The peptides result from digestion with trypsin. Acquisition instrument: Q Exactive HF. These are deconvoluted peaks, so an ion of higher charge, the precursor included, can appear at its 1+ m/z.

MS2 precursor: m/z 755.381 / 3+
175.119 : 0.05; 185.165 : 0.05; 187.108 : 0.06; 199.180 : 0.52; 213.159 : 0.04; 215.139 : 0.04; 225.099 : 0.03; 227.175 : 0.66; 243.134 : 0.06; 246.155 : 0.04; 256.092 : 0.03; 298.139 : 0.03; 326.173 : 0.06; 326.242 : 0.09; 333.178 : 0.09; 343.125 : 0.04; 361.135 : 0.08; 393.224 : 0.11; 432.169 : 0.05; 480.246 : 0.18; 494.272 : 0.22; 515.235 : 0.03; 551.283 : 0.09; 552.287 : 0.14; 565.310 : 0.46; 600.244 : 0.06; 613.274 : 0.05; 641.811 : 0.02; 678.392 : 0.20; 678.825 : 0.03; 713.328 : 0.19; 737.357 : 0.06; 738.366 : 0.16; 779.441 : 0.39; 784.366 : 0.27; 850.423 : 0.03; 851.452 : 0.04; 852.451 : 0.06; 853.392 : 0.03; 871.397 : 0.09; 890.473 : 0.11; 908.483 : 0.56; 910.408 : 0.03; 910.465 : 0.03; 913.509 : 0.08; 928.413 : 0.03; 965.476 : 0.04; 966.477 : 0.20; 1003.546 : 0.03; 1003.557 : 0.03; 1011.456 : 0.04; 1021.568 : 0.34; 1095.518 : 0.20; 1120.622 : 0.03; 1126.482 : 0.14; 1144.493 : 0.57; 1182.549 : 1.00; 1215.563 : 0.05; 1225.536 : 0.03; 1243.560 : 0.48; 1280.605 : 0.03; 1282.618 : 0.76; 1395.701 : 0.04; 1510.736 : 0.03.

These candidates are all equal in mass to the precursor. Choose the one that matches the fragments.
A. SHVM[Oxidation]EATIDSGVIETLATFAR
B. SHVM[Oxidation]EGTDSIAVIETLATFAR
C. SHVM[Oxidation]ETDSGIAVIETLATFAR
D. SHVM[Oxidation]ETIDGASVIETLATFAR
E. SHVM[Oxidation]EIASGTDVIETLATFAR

E - SHVM[Oxidation]EIASGTDVIETLATFAR. Match counts for b and y ions: 16 for A, 16 for B, 16 for C, 16 for D and 19 for E.

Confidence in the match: high, 99%
Labelled peaks: y1 at 175.12; int VI-CO at 185.17; int VI at 213.16; int TL at 215.14; b2 at 225.10; int EI at 243.13; y2 at 246.16; int SGTD at 361.14; y3 at 393.22; y4 at 494.27; b10++ at 515.24; y5 at 565.31; b5 at 600.24; b12-H2O++ at 613.27; y6 at 678.39; b13++ at 678.83; b6 at 713.33; y7 at 779.44; b7 at 784.37; b8-H2O at 853.39; b8 at 871.40; y8-H2O at 890.47; y8 at 908.48; b9-H2O at 910.41; b9 at 928.41; y9-H2O at 1003.56; b10-H2O at 1011.46; y9 at 1021.57; b11-H2O at 1126.48; b11 at 1144.49; a12 at 1215.56; b12 at 1243.56